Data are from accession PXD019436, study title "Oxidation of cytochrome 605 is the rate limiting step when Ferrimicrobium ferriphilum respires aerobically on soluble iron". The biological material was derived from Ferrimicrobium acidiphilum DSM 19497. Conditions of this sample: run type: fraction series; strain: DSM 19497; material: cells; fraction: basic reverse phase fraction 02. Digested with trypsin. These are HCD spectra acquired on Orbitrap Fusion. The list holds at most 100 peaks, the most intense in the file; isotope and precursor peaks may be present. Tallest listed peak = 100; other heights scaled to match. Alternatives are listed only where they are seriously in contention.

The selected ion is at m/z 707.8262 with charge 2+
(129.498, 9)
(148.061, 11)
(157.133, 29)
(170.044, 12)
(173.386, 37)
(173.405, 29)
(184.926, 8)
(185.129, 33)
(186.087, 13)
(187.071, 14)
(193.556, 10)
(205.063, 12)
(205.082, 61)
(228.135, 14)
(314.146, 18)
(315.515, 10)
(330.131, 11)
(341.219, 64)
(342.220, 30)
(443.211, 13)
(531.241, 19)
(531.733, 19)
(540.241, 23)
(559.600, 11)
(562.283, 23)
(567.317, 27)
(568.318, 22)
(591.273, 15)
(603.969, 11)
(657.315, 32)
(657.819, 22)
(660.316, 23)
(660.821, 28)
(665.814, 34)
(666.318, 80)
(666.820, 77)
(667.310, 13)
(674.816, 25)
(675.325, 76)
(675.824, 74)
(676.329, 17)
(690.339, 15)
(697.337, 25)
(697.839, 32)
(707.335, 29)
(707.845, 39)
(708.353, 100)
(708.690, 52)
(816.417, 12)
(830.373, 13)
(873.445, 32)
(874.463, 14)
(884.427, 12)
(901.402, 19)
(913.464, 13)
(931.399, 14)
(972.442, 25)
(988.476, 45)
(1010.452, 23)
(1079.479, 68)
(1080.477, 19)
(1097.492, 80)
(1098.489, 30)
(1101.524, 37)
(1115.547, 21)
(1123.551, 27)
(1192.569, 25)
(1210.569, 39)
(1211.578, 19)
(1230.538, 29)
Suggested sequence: ALEEAASHNSSIGE [almost certain]
Modifications: none
Elemental formula: C57H91N17O25
Calculated monoisotopic mass: 1413.6372 Da
Precursor error: +0.5 ppm
Intensity explained: 29%
Neutral mass: 1413.638 Da
Cleavage: one end was not made by the enzyme
Residues whose order the peaks leave open: A1-L2, S7-S10
Ions assigned: 1097.492: b11 | 1079.479: b11-H2O | 205.082: y2 | 1210.569: b12 | 185.129: b2 | 1098.489: b11 isotope | 157.133: a2 | 1230.538: y12 | 1192.569: b12-H2O | 972.442: y10 | 540.241: b11-H2O 2+ | 1010.452: b10 | 1080.477: b11-H2O isotope | 901.402: y9 | 1211.578: b12 isotope | 187.071: y2-H2O | 830.373: y8 | 443.211: b4 | 148.061: y1 | 330.131: internal EEA